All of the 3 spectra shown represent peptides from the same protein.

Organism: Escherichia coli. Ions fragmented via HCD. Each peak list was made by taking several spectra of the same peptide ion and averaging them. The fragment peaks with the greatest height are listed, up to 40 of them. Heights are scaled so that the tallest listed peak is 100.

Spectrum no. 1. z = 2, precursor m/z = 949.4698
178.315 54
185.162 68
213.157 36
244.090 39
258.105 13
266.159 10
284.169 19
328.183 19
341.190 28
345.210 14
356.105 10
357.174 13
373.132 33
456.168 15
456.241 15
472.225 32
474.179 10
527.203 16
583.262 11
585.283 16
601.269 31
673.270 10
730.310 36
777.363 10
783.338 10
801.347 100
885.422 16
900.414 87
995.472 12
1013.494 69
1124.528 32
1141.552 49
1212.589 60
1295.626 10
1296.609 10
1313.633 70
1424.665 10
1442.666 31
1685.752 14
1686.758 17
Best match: VIDQETAQLVAEEMGHK - very high
Fragment ions: 185.162: a2; 213.157: b2; 244.090: DQ internal; 258.105: QE internal; 266.159: y2-H2O; 284.169: y2; 328.183: b3; 341.190: y3; 357.174: IDQ internal; 373.132: DQE internal; 456.241: b4; 472.225: y4; 474.179: DQET internal; 583.262: y5-H2O; 585.283: b5; 601.269: y5; 730.310: y6; 777.363: y14-NH3++; 783.338: y7-H2O; 801.347: y7; 885.422: b8; 900.414: y8; 1013.494: y9; 1124.528: y10-NH3; 1141.552: y10; 1212.589: y11; 1295.626: y12-H2O; 1296.609: y12-NH3; 1313.633: y12; 1424.665: y13-H2O; 1442.666: y13; 1685.752: y15; 1686.758: y15 isotope

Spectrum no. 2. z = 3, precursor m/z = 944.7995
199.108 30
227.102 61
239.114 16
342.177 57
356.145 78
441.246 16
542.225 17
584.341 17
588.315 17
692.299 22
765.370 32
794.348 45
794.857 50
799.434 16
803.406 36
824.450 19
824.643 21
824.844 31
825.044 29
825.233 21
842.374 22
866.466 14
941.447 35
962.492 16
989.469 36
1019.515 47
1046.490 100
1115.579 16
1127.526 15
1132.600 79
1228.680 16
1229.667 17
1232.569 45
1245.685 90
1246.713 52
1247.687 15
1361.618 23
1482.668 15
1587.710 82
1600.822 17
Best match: VKNELSQYGILPEEWGGESQFVHVS - very high
Fragment ions: 199.108: PE-CO internal; 227.102: PE internal; 342.177: y3; 356.145: PEE internal; 441.246: y4; 542.225: PEEW internal; 584.341: b5; 588.315: y5; 799.434: b7; 803.406: y7; 962.492: b8; 989.469: y9; 1019.515: b9; 1046.490: y10; 1115.579: b10-NH3; 1132.600: b10; 1232.569: y11; 1245.685: b11; 1361.618: y12; 1587.710: y14; 1600.822: b14

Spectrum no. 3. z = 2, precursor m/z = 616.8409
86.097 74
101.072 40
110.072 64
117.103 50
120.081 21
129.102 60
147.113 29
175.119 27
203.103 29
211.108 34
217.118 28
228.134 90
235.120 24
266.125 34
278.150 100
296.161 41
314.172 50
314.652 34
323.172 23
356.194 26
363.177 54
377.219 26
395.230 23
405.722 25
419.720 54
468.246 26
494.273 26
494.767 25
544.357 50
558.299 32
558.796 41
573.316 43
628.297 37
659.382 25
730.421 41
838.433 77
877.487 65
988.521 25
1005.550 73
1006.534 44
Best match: VQQFADAGIRK - very high
Fragment ions: 86.097: imm(L/I); 101.072: imm(Q); 120.081: imm(F); 129.102: y1-H2O; 147.113: y1; 211.108: b2-NH3; 228.134: b2; 356.194: b3; 494.273: y9-H2O++; 494.767: y9-NH3++; 544.357: y5; 558.299: y10-H2O++; 558.796: y10-NH3++; 659.382: y6; 730.421: y7; 877.487: y8; 988.521: y9-NH3; 1005.550: y9

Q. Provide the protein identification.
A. Translation initiation factor IF-2 (infB, P0A705).

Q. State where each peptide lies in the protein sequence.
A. VQQFADAGIRK (21-31), VIDQETAQLVAEEMGHK (348-364), VKNELSQYGILPEEWGGESQFVHVS (510-534).

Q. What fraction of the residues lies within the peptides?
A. 53 of its 890 residues (6%).